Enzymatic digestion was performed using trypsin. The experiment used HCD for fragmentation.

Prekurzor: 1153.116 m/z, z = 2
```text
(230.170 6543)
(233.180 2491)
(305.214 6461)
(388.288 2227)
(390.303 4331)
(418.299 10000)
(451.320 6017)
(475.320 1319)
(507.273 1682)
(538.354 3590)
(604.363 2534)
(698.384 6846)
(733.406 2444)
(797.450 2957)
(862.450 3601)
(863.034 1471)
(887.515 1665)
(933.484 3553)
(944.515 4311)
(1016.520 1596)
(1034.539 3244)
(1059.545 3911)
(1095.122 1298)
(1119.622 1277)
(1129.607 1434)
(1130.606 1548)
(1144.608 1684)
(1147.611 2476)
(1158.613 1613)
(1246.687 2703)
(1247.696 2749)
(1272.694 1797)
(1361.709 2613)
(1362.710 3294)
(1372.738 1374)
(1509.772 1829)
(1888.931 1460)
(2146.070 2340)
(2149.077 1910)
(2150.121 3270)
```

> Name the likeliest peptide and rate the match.
1. (tmtpro)-IGEEEATLVDFVC(cam)SK(tmtpro) (99%)

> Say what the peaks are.
418.299	b1
698.384	y3
305.214	cleaved tag
451.320	y1
390.303	a1
944.515	y5
1059.545	y6
862.450	b5
538.354	y2
933.484	b6
1362.710	b10 isotope
1034.539	b7
797.450	y4
1247.696	b9 isotope
1246.687	b9
1361.709	b10
604.363	b3
1147.611	b8
733.406	b4
1144.608	precursor-NH3²⁺
1158.613	y7
1016.520	b7-H2O
1130.606	b8-H2O isotope
1129.607	b8-H2O
1372.738	y9
475.320	b2
1119.622	a8

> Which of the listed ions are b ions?
b1, b2, b3, b4, b5, b6, b7, b8, b9 and b10.

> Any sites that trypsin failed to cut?
No site was missed.

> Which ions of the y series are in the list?
y1, y2, y3, y4, y5, y6, y7 and y9.

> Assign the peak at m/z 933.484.
m/z 933.484 corresponds to b6, i.e. the first 6 residues (IGEEEA), charge 1+.